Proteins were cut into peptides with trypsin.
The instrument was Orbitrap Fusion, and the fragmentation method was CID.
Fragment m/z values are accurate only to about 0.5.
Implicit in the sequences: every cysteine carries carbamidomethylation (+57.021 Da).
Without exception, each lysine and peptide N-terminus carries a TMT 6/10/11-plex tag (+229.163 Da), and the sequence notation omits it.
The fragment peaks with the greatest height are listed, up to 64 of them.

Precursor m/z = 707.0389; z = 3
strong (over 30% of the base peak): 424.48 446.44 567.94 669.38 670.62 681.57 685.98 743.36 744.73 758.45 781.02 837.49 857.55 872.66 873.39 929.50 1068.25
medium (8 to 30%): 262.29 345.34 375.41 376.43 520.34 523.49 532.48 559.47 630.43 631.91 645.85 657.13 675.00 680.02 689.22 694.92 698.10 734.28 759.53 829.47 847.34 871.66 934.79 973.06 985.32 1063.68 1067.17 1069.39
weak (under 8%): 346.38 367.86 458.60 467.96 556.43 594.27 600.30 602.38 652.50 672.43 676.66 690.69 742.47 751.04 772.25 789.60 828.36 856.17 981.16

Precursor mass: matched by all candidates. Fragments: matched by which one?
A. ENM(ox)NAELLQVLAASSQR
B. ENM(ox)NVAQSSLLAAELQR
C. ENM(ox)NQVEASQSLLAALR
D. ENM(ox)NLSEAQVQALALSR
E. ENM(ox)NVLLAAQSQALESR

Answer: D
Matching the b and y ions to the spectrum gives 2 for A, 1 for B, 3 for C, 12 for D and 2 for E.

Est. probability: 99%
Fragment matches:
y2 +SR	262.29
y3 +L	375.41
y4 +A	446.44
y5 +L	559.47
y6 +A	630.43
y7 +Q	758.45
y8 +V	857.55
b4	734.28
b5 +L	847.34
b7 +SE	1063.68
b7++	532.48
b8++ +A	567.94
b9++ +Q	631.91
b10++ +V	681.57
b12++ +QA	781.02
b13++ +L	837.49
b14++ +A	873.39
b15++ +L	929.50
b16++ +S	973.06
b3-H2O	602.38
b5-H2O	829.47
b10-H2O++	672.43
b13-H2O++	828.36
y7 iso1	759.53